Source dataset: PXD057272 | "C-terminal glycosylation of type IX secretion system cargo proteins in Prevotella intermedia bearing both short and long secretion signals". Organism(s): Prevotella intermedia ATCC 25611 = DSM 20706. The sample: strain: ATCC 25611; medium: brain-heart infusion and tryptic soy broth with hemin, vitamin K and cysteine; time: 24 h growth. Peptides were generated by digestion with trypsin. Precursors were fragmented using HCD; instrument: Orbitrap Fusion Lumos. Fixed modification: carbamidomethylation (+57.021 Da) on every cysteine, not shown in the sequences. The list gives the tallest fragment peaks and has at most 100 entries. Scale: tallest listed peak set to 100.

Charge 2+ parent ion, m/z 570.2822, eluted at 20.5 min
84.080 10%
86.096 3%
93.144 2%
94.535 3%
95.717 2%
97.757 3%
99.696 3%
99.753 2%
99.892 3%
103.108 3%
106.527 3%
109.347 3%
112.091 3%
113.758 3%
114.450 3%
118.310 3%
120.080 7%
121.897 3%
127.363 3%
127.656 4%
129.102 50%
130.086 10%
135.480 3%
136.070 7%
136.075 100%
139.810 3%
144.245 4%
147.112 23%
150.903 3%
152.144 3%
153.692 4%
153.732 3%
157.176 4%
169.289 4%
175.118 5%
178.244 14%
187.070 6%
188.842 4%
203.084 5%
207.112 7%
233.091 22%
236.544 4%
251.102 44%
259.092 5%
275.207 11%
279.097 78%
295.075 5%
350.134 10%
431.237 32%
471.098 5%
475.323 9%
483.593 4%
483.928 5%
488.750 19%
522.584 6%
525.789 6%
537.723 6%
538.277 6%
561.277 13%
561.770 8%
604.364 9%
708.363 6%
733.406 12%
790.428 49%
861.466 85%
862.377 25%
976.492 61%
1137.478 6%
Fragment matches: 84.080 [imm. K-NH3], 86.096 [imm. L/I], 129.102 [y1-H2O], 130.086 [y1-NH3], 136.075 [imm. Y], 147.112 [y1], 187.070 [DA internal], 251.102 [a2], 259.092 [EE internal], 275.207 [y2], 279.097 [b2], 350.134 [b3], 431.237 [y8(2+)], 475.323 [y4], 488.750 [y9(2+)], 561.277 [prec-H2O(2+)], 561.770 [prec-NH3(2+)], 604.364 [y5], 733.406 [y6], 790.428 [y7], 861.466 [y8], 976.492 [y9]
Match: YDAGEESIKK
Estimated probability: 99%
Close rivals: nothing close
Backbone bonds with an ion: 8 of 9; Precursor neutral mass: 1138.550 Da; Order taken from the database: S7-I8